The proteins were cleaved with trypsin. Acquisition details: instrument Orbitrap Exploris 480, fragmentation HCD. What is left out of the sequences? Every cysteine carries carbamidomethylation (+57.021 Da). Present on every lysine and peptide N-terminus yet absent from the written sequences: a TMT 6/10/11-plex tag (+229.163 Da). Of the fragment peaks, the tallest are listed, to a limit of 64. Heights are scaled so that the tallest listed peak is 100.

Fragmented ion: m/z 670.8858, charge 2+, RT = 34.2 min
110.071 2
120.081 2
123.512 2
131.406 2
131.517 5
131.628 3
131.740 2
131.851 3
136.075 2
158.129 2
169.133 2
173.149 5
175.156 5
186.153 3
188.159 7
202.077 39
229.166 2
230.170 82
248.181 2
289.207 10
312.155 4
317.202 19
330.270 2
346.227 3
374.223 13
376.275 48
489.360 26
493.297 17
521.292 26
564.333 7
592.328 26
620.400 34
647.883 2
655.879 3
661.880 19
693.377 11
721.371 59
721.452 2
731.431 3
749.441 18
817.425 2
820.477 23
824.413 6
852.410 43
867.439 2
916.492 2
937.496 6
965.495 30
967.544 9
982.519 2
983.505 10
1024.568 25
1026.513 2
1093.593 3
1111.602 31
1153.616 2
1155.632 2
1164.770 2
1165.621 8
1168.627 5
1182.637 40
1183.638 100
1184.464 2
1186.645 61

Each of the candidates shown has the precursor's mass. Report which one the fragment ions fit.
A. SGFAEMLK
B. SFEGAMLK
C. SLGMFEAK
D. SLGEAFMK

A
Matched b and y ions stand at 14 for A, 9 for B, 4 for C and 4 for D.

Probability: 99%
Labelled peaks: 376.275 y1 | 489.360 y2 | 620.400 y3 | 749.441 y4 | 820.477 y5 | 967.544 y6 | 1024.568 y7 | 317.202 b1 | 374.223 b2 | 521.292 b3 | 592.328 b4 | 721.371 b5 | 852.410 b6 | 965.495 b7 | 731.431 y4-H2O | 289.207 a1 | 346.227 a2 | 493.297 a3 | 564.333 a4 | 693.377 a5 | 824.413 a6 | 937.496 a7 | 661.880 parent-H2O++ | 120.081 Imm-F | 230.170 tag ion